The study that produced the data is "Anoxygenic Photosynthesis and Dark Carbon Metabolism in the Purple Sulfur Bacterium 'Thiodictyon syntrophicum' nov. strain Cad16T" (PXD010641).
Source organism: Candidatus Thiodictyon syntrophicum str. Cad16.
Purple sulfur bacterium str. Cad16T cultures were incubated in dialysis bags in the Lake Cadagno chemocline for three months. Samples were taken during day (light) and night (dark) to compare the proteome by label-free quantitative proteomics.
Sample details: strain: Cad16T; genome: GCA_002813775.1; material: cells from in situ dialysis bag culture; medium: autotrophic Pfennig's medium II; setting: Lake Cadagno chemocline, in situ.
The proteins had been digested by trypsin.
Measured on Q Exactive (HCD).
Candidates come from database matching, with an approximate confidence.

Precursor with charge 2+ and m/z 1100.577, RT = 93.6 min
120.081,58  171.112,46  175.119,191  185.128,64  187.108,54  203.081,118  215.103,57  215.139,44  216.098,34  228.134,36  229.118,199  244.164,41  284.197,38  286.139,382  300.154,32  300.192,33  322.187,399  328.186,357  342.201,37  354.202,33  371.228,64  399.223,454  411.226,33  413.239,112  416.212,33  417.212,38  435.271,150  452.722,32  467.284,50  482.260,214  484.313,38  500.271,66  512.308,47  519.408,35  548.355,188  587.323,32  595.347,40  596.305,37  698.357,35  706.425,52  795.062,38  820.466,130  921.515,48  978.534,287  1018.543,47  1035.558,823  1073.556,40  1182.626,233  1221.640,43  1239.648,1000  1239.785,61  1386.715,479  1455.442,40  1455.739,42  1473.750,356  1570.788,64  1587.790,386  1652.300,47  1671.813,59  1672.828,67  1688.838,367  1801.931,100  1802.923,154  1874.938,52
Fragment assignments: 175.119 y1, 322.187 y2, 435.271 y3, 548.355 y4, 706.425 y6, 820.466 y7, 921.515 y8, 978.534 y9, 1035.558 y10, 1182.626 y11, 1239.648 y12, 1386.715 y13, 1473.750 y14, 1587.790 y15, 1688.838 y16, 1801.931 y17, 229.118 b2, 328.186 b3, 399.223 b4, 512.308 b5, 1221.640 y12-H2O, 1455.739 y14-H2O, 1671.813 y16-NH3, 595.347 b6-H2O, 300.192 a3, 371.228 a4, 484.313 a5, 171.112 internal VA, 185.128 internal AL, 187.108 internal DV-CO, 215.103 internal DV, 215.139 internal LT, 216.098 internal TN, 284.197 internal VAL, 286.139 internal DVA, 416.212 internal LTNS, 120.081 immonium F, 1672.828 y16-NH3+i, 1802.923 y17+i
Match: IDVALTNSFGFGGTNGTLIFR
ID confidence: firm, 99%
Calculated mass: 2199.1324 Da; Share of listed intensity explained: 85%; Bonds covered: 18 of 20; Protein match: 3-oxoacyl-[acyl-carrier-protein] synthase 2 (THSYN_16075, A0A2K8U9S1); Precursor neutral mass: 2199.139 Da; Order not shown by the fragments: I1-D2, G16-T17